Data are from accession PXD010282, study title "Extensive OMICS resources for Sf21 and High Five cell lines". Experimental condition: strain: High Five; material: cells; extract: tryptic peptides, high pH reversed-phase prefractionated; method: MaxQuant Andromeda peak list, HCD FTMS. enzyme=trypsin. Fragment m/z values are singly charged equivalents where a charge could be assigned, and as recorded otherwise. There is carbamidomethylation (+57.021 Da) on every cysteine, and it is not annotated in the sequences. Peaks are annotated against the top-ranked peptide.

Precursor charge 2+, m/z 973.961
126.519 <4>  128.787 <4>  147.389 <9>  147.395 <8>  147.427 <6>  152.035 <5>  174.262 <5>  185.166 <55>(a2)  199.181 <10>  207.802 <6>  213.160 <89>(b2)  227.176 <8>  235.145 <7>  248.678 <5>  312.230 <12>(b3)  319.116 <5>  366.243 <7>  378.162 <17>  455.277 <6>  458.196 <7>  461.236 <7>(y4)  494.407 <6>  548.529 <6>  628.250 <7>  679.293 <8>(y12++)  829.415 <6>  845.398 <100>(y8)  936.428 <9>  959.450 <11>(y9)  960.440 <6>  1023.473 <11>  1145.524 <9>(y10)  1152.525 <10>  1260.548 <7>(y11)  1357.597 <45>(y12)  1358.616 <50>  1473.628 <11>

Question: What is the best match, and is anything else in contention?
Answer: {"VIVYDPDWNPATDDQAK": "99%"}

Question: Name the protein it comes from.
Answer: DNA repair and recombination protein RAD54-like (LOC113492122, A0A7E5VAD3, Trichoplusia ni), residues 599 to 615.

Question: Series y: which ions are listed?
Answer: y4, y8, y9, y10, y11 and y12.

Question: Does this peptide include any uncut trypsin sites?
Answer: None.

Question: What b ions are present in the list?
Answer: b2 and b3.